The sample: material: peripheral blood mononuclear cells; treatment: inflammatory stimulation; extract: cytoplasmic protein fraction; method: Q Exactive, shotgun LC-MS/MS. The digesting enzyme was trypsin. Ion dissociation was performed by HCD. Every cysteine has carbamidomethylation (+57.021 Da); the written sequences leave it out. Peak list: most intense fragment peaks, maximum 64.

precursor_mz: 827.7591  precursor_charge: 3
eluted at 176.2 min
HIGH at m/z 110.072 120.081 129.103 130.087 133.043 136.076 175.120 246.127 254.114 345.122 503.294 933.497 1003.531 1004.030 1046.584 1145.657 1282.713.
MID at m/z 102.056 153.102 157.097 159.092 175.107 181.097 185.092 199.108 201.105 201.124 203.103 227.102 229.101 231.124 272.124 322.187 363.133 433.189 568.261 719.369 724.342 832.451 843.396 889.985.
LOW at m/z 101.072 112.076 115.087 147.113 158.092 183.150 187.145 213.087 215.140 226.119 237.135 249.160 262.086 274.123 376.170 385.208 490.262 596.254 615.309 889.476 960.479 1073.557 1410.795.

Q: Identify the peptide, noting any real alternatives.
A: TTCLPMFGYKHVLTLTDQVTR - very high

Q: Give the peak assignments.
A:
m/z 101.072: imm. Q
m/z 110.072: imm. H
m/z 120.081: imm. F
m/z 133.043: imm. C(cam)
m/z 136.076: imm. Y
m/z 158.092: y1-NH3
m/z 175.107: a2
m/z 175.120: y1
m/z 185.092: b2-H2O
m/z 187.145: LT-CO internal
m/z 201.105: PM-CO internal
m/z 201.124: VT internal
m/z 203.103: b2
m/z 215.140: LT internal
m/z 229.101: PM internal
m/z 237.135: HV internal
m/z 246.127: CL-CO internal
m/z 262.086: TC internal
m/z 274.123: CL internal
m/z 345.122: b3-H2O
m/z 363.133: b3
m/z 376.170: PMF internal
m/z 433.189: PMFG internal
m/z 503.294: y4
m/z 596.254: PMFGY internal
m/z 719.369: y6
m/z 832.451: y7
m/z 889.476: y15^2+
m/z 889.985: y15^2+ 13C
m/z 933.497: y8
m/z 1003.531: y17^2+
m/z 1004.030: y17^2+ 13C
m/z 1046.584: y9
m/z 1145.657: y10
m/z 1282.713: y11
m/z 1410.795: y12

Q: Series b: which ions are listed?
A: b2 and b3.

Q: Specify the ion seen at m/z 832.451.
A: Ion y7 is the peak at m/z 832.451: the last 7 residues (LTDQVTR), charge 1+.

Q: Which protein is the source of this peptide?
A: Integrin beta-3 (ITGB3, P05106), residues 208 to 228.

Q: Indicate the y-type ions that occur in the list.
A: y1, y4, y6, y7, y8, y9, y10, y11, y12, y15 and y17.